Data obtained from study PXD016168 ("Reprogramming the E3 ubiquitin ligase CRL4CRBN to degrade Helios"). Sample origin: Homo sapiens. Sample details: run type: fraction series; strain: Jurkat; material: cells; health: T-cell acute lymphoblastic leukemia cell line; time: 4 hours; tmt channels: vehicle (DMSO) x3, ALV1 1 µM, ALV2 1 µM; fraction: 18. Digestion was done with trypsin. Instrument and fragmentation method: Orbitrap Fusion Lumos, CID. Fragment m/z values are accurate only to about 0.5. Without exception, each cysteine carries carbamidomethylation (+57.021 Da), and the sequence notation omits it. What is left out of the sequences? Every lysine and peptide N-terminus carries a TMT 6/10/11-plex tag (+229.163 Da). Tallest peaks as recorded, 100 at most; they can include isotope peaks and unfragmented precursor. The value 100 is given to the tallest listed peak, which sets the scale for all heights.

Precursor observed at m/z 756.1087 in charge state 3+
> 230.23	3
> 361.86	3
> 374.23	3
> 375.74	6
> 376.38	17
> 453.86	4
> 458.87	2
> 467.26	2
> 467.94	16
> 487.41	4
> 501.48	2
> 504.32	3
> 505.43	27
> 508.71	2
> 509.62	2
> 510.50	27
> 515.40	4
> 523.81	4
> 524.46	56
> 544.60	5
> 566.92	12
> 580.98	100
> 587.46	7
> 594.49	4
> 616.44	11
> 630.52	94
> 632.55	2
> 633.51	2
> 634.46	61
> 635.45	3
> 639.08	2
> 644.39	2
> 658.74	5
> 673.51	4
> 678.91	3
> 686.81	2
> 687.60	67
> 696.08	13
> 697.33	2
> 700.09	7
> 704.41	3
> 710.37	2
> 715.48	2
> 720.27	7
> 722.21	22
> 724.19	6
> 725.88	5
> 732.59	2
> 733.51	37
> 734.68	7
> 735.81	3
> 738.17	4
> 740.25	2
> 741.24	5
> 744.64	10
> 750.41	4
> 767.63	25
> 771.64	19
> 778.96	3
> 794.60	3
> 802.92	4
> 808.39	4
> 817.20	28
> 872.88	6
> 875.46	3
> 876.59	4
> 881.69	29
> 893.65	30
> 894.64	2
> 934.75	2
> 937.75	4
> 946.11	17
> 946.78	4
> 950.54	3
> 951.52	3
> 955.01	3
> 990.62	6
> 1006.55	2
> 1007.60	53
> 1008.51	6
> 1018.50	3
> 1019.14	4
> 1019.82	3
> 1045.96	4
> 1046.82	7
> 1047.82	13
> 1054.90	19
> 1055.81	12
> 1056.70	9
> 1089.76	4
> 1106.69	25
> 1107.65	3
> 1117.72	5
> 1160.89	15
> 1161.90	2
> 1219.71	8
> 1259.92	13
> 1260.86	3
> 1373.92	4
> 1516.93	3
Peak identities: 580.98 [b6^2], 630.52 [b7^2], 687.60 [b8^2], 634.46 [y3], 524.46 [b5^2], 1007.60 [y6], 733.51 [y4], 893.65 [y5], 881.69 [b11^2], 817.20 [b10^2], 505.43 [y2], 1106.69 [y7], 767.63 [b9^2], 946.11 [b12^2], 376.38 [y1], 467.94 [b4^2], 1160.89 [b6], 1047.82 [b5], 1259.92 [b7], 616.44 [y3-H2O], 1219.71 [y8], 587.46 [b1], 734.68 [y4+i], 1008.51 [y6+i], 990.62 [y6-NH3], 1373.92 [b8], 487.41 [y2-H2O], 1516.93 [y11], 635.45 [y3+i], 504.32 [y6^2], 1107.65 [y7+i], 1260.86 [b7+i], 732.59 [b2-H2O], 894.64 [y5+i], 1161.90 [b6+i], 934.75 [b4], 715.48 [y4-H2O]
Candidate peptides:
1. KYPSIIVNCVEEK	0.99
Molecular formula: C94[13C]12H175N20[15N]3O28S; Error: +1.4 ppm; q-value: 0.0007; From protein: 5'-3' exoribonuclease 2 (XRN2, Q9H0D6); Protein positions: 13-25; Order not fixed by the main ion series: P3-S4